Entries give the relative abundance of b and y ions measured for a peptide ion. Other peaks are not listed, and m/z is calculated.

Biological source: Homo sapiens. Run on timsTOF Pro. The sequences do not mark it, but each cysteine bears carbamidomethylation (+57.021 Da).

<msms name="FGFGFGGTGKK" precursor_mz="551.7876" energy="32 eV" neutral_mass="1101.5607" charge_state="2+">
<Mz>490.298 547.320 751.410 898.478 955.500</Mz>
<i>1.00 0.89 0.29 0.80 0.20</i>
<annotation>"y5" "y6" "y8" "y9" "y10"</annotation>
</msms>

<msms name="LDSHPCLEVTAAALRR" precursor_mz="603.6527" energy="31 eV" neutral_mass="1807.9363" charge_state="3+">
<Mz>329.211 331.220 379.735 429.269 453.209 493.791 515.341 550.262 550.333 586.378 612.290 630.348 657.415 678.874 710.293 747.404 758.463 817.920 823.377 848.433 857.532 952.419 1099.658 1259.689 1356.742 1365.647</Mz>
<i>0.17 0.20 0.23 0.19 0.08 0.24 0.19 0.17 0.16 0.08 0.19 0.10 0.15 1.00 0.03 0.23 0.12 0.08 0.26 0.19 0.04 0.03 0.10 0.11 0.06 0.11</i>
<annotation>"y6 2+" "y2" "y7 2+" "y8 2+" "b4" "y9 2+" "y4" "b5" "y10 2+" "y5" "b11 2+" "y11 2+" "y6" "y12 2+" "b6" "y13 2+" "y7" "b15 2+" "b7" "y15 2+" "y8" "b8" "y10" "y11" "y12" "b13"</annotation>
</msms>

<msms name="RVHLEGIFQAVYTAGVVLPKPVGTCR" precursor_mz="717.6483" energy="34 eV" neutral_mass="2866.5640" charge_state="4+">
<Mz>346.696 393.236 403.238 476.772 493.219 506.320 514.289 540.801 563.824 576.320 613.358 625.854 635.362 641.869 677.387 689.340 692.384 727.911 757.909 805.468 809.443 817.435 858.977 871.473 894.495 914.488 952.536 958.525 1027.572 1080.595 1126.640 1151.632 1250.700</Mz>
<i>1.00 0.53 0.54 0.84 0.84 0.45 0.39 0.30 0.49 0.72 0.68 0.57 0.34 0.98 0.48 0.49 0.08 0.28 0.44 0.62 0.45 0.11 0.50 0.61 0.34 0.63 0.27 0.43 0.47 0.08 0.28 0.13 0.10</i>
<annotation>"b6 2+" "b3" "b7 2+" "b8 2+" "y4" "b4" "y9 2+" "b9 2+" "y10 2+" "b10 2+" "y11 2+" "b11 2+" "b5" "y12 2+" "y13 2+" "y6" "b6" "y14 2+" "b13 2+" "b7" "y15 2+" "y7" "y16 2+" "b16 2+" "y17 2+" "y8" "b8" "y18 2+" "y9" "b9" "y10" "b10" "b11"</annotation>
</msms>

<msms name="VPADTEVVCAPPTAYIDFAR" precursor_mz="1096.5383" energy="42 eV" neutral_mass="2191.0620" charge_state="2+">
<Mz>268.166 383.193 393.224 484.240 508.251 613.283 621.336 712.351 784.399 811.420 855.436 956.484 971.450 1042.487 1053.536 1139.540 1150.589 1221.626 1381.657 1408.678 1480.725 1579.794 1684.825</Mz>
<i>0.30 0.32 0.26 0.23 0.26 0.54 0.23 0.54 0.11 0.22 0.51 0.20 0.49 0.90 0.19 0.11 1.00 0.32 0.57 0.22 0.36 0.18 0.06</i>
<annotation>"b3" "b4" "y3" "b5" "y4" "b6" "y5" "b7" "y6" "b8" "y7" "y8" "b9" "b10" "y9" "b11" "y10" "y11" "y12" "b14" "y13" "y14" "b16"</annotation>
</msms>